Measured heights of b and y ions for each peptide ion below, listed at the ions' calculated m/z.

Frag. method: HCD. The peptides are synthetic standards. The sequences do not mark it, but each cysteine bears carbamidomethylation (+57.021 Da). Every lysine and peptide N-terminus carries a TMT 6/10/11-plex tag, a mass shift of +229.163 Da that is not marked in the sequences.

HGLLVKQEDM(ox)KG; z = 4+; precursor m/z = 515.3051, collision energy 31
[
• 212.629 | 0.119 <b2++>
• 269.171 | 0.239 <b3++>
• 290.670 | 0.060 <y3++>
• 325.713 | 0.657 <b4++>
• 348.183 | 0.060 <y4++>
• 367.229 | 0.119 <b1+>
• 369.587 | 0.612 <b6+++>
• 375.247 | 0.149 <b5++>
• 412.273 | 0.149 <b7+++>
• 424.251 | 0.343 <b2+>
• 433.297 | 0.358 <y2+>
• 455.287 | 0.164 <b8+++>
• 493.629 | 0.209 <b9+++>
• 537.335 | 1.000 <b3+>
• 553.876 | 0.925 <b6++>
• 580.333 | 0.269 <y3+>
• 617.905 | 0.239 <b7++>
• 650.419 | 0.612 <b4+>
• 655.363 | 0.582 <y7++>
• 682.427 | 0.164 <b8++>
• 695.360 | 0.328 <y4+>
• 704.897 | 0.313 <y8++>
• 739.940 | 0.179 <b9++>
• 761.439 | 0.134 <y9++>
• 824.402 | 0.149 <y5+>
• 952.461 | 0.090 <y6+>
]

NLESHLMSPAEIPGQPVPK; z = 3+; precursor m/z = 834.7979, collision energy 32
[
• 237.168 | 0.030 <y2++>
• 344.213 | 0.010 <b1+>
• 376.276 | 0.090 <y1+>
• 405.719 | 0.220 <b5++>
• 457.297 | 0.020 <b2+>
• 462.261 | 0.230 <b6++>
• 473.328 | 1.000 <y2+>
• 476.295 | 0.080 <y7++>
• 527.781 | 0.110 <b7++>
• 532.837 | 0.020 <y8++>
• 571.297 | 0.250 <b8++>
• 572.397 | 0.030 <y3+>
• 586.340 | 0.050 <b3+>
• 619.824 | 0.050 <b9++>
• 655.342 | 0.160 <b10++>
• 669.450 | 0.490 <y4+>
• 673.372 | 0.070 <b4+>
• 719.864 | 0.560 <b11++>
• 776.406 | 0.140 <b12++>
• 790.439 | 0.020 <y13++>
• 797.508 | 0.220 <y5+>
• 810.431 | 0.170 <b5+>
• 854.530 | 0.050 <y6+>
• 917.472 | 0.010 <b15++>
• 923.515 | 0.150 <b6+>
• 951.582 | 0.510 <y7+>
• 1054.555 | 0.150 <b7+>
• 1064.667 | 0.020 <y8+>
• 1141.587 | 0.130 <b8+>
• 1309.677 | 0.020 <b10+>
• 1438.720 | 0.080 <b11+>
• 1551.804 | 0.050 <b12+>
]

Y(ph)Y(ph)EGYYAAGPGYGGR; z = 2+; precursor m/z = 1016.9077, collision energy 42
[
• 175.119 | 0.900 <y1+>
• 232.140 | 0.190 <y2+>
• 289.162 | 0.400 <y3+>
• 452.225 | 0.290 <y4+>
• 473.200 | 1.000 <b1+>
• 509.247 | 0.160 <y5+>
• 606.299 | 0.690 <y6+>
• 663.321 | 0.830 <y7+>
• 716.230 | 0.260 <b2+>
• 734.358 | 0.510 <y8+>
• 805.395 | 0.350 <y9+>
• 845.272 | 0.280 <b3+>
• 902.294 | 0.390 <b4+>
• 968.458 | 0.300 <y10+>
• 1065.357 | 0.490 <b5+>
• 1131.522 | 0.140 <y11+>
• 1188.543 | 0.330 <y12+>
• 1228.420 | 0.260 <b6+>
• 1299.457 | 0.150 <b7+>
• 1317.586 | 0.100 <y13+>
• 1370.495 | 0.060 <b8+>
• 1427.516 | 0.070 <b9+>
]